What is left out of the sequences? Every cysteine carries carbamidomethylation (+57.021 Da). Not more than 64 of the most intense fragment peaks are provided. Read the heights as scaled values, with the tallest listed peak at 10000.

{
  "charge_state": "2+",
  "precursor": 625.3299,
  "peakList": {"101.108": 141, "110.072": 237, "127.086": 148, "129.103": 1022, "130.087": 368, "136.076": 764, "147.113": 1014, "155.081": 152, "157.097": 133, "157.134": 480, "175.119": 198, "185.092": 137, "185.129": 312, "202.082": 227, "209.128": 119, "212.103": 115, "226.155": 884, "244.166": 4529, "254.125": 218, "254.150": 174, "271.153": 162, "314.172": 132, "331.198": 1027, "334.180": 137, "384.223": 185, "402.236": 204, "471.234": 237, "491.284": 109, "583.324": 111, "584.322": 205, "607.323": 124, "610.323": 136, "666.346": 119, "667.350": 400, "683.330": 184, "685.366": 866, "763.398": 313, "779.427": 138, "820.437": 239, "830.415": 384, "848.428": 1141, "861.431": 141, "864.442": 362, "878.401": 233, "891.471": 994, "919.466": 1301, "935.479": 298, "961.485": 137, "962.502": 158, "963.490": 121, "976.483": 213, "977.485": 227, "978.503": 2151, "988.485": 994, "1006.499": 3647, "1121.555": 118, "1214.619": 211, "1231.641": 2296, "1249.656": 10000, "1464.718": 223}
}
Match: NRAELTYASPK, very strong
Modifications: none; Theoretical neutral mass: 1248.6463 Da; Precursor mass error: -0.8 ppm; Backbone bonds with an ion: 8 of 10; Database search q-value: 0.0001; Observed mass: 1248.645 Da
Fragment matches:
Imm-K	101.11
y1-H2O	129.10
y1-NH3	130.09
Imm-Y	136.08
y1	147.11
int SP-CO	157.10
int SP	185.09
y2-H2O	226.16
y2	244.17
b2-NH3	254.13
b2	271.15
y3-NH3	314.17
y3	331.20
b6-H2O++	334.18
y4-H2O	384.22
y4	402.24
b4	471.23
b5	584.32
y6	666.35
b6-H2O	667.35
b6	685.37
y7	779.43
a7	820.44
b7-H2O	830.42
b7	848.43
a8	891.47
b8	919.47
a9	978.50
b9-H2O	988.49
b9	1006.50
prec	1249.66

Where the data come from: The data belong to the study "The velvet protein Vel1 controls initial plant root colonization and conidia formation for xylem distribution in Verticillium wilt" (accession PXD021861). The origin of the sample is Verticillium dahliae JR2. Sample details: strain: JR2; material: mycelium; medium: potato dextrose medium; time: 72 h growth; extract: GFP-Trap affinity pull-down. Proteins were subjected to digestion with trypsin. What were the spectra measured on? Q Exactive HF. These are deconvoluted peaks, so an ion of higher charge, the precursor included, can appear at its 1+ m/z.